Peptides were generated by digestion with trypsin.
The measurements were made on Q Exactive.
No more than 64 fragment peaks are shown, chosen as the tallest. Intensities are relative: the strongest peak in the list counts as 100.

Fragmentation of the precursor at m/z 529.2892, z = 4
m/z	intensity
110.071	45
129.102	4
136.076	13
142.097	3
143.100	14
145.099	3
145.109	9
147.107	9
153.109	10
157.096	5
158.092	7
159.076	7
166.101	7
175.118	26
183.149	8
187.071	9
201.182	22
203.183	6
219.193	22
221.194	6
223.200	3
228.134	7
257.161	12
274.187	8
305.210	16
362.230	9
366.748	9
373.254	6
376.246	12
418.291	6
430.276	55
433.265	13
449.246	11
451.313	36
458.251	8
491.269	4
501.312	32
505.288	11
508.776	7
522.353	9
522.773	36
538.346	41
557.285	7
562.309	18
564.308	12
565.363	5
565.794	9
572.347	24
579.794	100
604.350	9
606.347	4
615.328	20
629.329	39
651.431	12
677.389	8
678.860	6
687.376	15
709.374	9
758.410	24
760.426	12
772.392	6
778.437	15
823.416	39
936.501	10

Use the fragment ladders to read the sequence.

The precursor ion at m/z 529.2892 carries charge 4+, so its neutral mass is 2113.128 Da.

Stepping through the y ions from the C-terminus, beginning from water plus a proton (19.018):
y1 175.118: +156.100 = R
y2 274.187: +99.069 = V
y3 373.254: +99.067 = V
y4 430.276: +57.022 = G
y5 501.312: +71.036 = A
y6 572.347: +71.035 = A
y7 687.376: +115.029 = D
y8 758.410: +71.034 = A
Last y ion to whole peptide (MH+): 1355.72 = a gap, left open

From the N-terminus, the b series, with one proton (1.007) as its origin:
b1 362.230: +361.223 = G with the terminal +304.21
b2 433.265: +71.035 = A
b3 564.308: +131.043 = M
b4 677.389: +113.081 = L/I
b5 778.437: +101.048 = T

Across the two ladders, b 778.437 to the complement of y 758.410: 578.30 = a gap, left open

Reading, N- to C-terminus: [+304.2054]-GAMLT{578.30}ADAAGVVR (unresolved stretches are given as masses). I and L are not distinguished.

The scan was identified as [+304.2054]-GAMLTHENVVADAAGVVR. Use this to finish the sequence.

The gap of 578.30 is HENVV, calculated 578.281.
Whole peptide: calculated 2113.126 Da, measured 2113.128.

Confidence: secure, 99%
Matched peaks:
mz,ion
110.071,immonium H
129.102,internal-GV-CO
157.096,internal-GV
158.092,y1-NH3
159.076,internal-AD-CO
175.118,y1
187.071,internal-AD
228.134,internal-AGV
257.161,y2-NH3
274.187,y2
305.210,intact tag
362.230,b1
373.254,y3
430.276,y4
433.265,b2
449.246,b6-H2O++
458.251,b6++
501.312,y5
522.773,b7++
564.308,b3
572.347,y6
579.794,b8++
629.329,b9++
677.389,b4
678.860,b10++
687.376,y7
758.410,y8
760.426,b5-H2O
778.437,b5